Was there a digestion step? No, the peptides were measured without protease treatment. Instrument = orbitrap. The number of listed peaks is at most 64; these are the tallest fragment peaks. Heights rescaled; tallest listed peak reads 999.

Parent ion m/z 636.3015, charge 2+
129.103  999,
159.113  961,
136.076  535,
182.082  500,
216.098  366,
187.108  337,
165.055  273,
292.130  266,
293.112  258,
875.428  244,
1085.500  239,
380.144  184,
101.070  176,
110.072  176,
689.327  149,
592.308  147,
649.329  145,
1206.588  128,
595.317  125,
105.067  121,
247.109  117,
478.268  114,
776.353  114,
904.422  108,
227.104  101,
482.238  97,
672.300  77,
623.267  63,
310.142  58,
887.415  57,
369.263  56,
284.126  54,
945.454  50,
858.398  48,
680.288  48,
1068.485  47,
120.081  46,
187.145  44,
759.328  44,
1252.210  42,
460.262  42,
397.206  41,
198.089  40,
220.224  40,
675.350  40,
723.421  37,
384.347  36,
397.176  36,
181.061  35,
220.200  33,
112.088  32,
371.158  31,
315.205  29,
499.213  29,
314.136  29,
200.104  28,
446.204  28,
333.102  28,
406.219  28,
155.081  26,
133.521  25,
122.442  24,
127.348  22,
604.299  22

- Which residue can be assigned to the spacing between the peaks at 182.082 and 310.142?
  The two peaks differ by 128.060; this matches glutamine (Q), residue mass 128.059.

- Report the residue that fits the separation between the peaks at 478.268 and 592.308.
  Subtraction gives 114.040, which matches the residue mass of asparagine (N) (114.043).

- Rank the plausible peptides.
  1) SVKYNGPESQY [99%]

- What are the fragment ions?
  182.082,y1
310.142,y2
397.176,y3
623.267,y5
680.288,y6
1085.500,y9
187.108,b2
315.205,b3
478.268,b4
592.308,b5
649.329,b6
875.428,b8
292.130,y2-H2O
293.112,y2-NH3
380.144,y3-NH3
460.262,b4-H2O
858.398,b8-NH3
159.113,a2
155.081,internal GP
198.089,internal SQ-H2O
216.098,internal SQ
227.104,internal PE
284.126,internal GPE
314.136,internal PES
371.158,internal GPES
101.070,Q immonium
136.076,Y immonium

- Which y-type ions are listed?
  y1, y2, y3, y5, y6 and y9.

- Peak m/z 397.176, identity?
  At m/z 397.176: y3, corresponding to the last 3 residues (SQY), charge 1+.

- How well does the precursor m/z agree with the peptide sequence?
  Compared with the calculated m/z (636.2988), the error amounts to +4.3 ppm.

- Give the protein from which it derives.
  Transcription initiation factor TFIID subunit 1-like (TAF1L, Q8IZX4), residues 1598 to 1608; the same sequence is also encoded elsewhere (other genes: 1).